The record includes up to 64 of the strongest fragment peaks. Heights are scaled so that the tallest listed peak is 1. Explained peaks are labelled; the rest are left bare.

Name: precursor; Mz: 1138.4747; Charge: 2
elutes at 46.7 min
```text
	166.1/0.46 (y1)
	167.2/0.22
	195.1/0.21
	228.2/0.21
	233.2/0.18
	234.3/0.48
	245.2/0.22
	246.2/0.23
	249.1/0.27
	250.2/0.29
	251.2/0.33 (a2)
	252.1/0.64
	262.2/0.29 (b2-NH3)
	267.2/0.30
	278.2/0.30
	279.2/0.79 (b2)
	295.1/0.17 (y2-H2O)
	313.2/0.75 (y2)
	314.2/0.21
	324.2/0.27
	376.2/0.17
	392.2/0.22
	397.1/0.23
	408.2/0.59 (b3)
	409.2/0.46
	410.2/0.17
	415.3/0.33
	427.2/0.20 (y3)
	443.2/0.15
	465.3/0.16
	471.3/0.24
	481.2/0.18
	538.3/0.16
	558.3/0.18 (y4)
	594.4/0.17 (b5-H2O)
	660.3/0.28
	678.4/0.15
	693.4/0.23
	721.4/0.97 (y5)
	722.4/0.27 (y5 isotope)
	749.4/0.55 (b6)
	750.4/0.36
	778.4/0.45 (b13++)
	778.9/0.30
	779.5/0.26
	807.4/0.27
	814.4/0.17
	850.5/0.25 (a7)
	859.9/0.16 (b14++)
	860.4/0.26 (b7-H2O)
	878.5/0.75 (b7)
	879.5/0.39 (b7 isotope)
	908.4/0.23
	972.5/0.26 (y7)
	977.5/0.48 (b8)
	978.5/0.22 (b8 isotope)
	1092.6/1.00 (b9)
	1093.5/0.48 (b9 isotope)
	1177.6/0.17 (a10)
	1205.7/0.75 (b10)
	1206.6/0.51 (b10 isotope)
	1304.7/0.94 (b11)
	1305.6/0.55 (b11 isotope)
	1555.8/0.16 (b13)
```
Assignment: YDEFGHEVDLVHNYMNFM(ox), 0.99
Modifications: oxidation on M18
Calculated mass: 2274.9350 Da
Intensity explained: 61%
Cleavages seen: 13 of 17
Taxon: Apis mellifera
Observed mass: 2274.935 Da
Peptide ends: one end was not made by the enzyme
Order taken from the database: Y1-D2, F4-H6, H12-N13

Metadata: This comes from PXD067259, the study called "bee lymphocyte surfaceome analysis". The sample was sourced from Apis mellifera. Sample conditions: material: hemocytes; extract: cell-surface tryptic shaving peptides. Digestion was done with trypsin. The instrument in this experiment was Orbitrap Exploris 240; ions were fragmented by HCD. Fragment masses are of low resolution, good to about 0.5 m/z.